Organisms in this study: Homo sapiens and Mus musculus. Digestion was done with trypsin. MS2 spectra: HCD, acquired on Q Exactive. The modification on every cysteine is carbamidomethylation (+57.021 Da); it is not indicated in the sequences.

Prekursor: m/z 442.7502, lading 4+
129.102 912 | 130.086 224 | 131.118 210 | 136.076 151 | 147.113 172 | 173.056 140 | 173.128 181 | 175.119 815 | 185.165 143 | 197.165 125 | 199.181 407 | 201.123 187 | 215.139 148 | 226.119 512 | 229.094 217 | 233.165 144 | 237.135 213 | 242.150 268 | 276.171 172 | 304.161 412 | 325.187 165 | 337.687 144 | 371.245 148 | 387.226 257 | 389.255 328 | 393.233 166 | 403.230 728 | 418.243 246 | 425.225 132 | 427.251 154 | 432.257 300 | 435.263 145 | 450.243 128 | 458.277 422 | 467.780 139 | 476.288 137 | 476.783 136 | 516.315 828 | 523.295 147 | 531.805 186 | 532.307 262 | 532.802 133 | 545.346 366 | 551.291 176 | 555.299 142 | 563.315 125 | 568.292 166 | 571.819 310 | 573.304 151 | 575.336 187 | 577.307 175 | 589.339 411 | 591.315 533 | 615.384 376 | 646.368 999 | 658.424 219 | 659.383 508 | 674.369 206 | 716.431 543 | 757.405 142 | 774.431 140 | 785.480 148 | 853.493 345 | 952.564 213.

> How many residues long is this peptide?
15 residues in total.

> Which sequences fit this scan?
KFLSDPQVHTVLVER [0.99]

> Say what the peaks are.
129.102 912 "unknown" | 130.086 224 "unknown" | 131.118 210 "unknown" | 136.076 151 "unknown" | 147.113 172 "unknown" | 173.056 140 "unknown" | 173.128 181 "int LS-CO" | 175.119 815 "y1" | 185.165 143 "unknown" | 197.165 125 "unknown" | 199.181 407 "unknown" | 201.123 187 "int LS" | 215.139 148 "unknown" | 226.119 512 "int PQ" | 229.094 217 "unknown" | 233.165 144 "unknown" | 237.135 213 "int VH" | 242.150 268 "unknown" | 276.171 172 "b2" | 304.161 412 "y2" | 325.187 165 "int PQV" | 337.687 144 "unknown" | 371.245 148 "b3-H2O" | 387.226 257 "unknown" | 389.255 328 "b3" | 393.233 166 "y10^3+" | 403.230 728 "y3" | 418.243 246 "y7-H2O^2+" | 425.225 132 "unknown" | 427.251 154 "y7^2+" | 432.257 300 "unknown" | 435.263 145 "unknown" | 450.243 128 "unknown" | 458.277 422 "b4-H2O" | 467.780 139 "y8-H2O^2+" | 476.288 137 "b4" | 476.783 136 "y8^2+" | 516.315 828 "y4" | 523.295 147 "unknown" | 531.805 186 "y9-H2O^2+" | 532.307 262 "unknown" | 532.802 133 "unknown" | 545.346 366 "unknown" | 551.291 176 "unknown" | 555.299 142 "unknown" | 563.315 125 "unknown" | 568.292 166 "unknown" | 571.819 310 "unknown" | 573.304 151 "b5-H2O" | 575.336 187 "unknown" | 577.307 175 "b10^2+" | 589.339 411 "y10^2+" | 591.315 533 "b5" | 615.384 376 "y5" | 646.368 999 "unknown" | 658.424 219 "unknown" | 659.383 508 "unknown" | 674.369 206 "b12-H2O^2+" | 716.431 543 "y6" | 757.405 142 "unknown" | 774.431 140 "unknown" | 785.480 148 "unknown" | 853.493 345 "y7" | 952.564 213 "y8".

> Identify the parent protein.
Cytoplasmic dynein 1 heavy chain 1 (DYNC1H1, Q14204, Homo sapiens), residues 67 to 81; it is shared, with other genes numbering 2.